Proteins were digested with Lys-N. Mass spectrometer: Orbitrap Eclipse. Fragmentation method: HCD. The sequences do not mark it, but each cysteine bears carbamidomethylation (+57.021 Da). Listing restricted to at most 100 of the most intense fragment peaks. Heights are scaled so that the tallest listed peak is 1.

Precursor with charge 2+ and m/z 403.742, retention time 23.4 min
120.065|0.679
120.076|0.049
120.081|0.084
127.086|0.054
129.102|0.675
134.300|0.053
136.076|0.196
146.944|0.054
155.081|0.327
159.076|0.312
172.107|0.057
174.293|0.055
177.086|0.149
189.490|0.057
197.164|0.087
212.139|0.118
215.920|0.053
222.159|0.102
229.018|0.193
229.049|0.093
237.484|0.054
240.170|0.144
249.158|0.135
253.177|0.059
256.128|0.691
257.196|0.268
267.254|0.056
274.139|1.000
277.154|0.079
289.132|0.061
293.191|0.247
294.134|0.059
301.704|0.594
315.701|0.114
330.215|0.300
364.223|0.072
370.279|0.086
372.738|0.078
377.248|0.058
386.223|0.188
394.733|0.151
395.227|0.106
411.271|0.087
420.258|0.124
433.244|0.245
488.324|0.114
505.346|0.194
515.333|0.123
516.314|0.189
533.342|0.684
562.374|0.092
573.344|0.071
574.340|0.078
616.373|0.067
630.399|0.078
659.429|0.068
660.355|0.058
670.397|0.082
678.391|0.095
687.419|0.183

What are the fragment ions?
120.065 y1
127.086 PG-CO internal
136.076 immonium Y
155.081 PG internal
159.076 y2-H2O
177.086 y2
240.170 b2-NH3
249.158 YI-CO internal
256.128 y3-H2O
257.196 b2
274.139 y3
277.154 YI internal
315.701 b5^2
394.733 parent-H2O^2
395.227 parent-NH3^2
420.258 b3
505.346 a4
515.333 b4-H2O
516.314 b4-NH3
533.342 b4
630.399 b5
670.397 b6-NH3
687.419 b6

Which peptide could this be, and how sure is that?
KKYIPGT
Probability correct: 0.99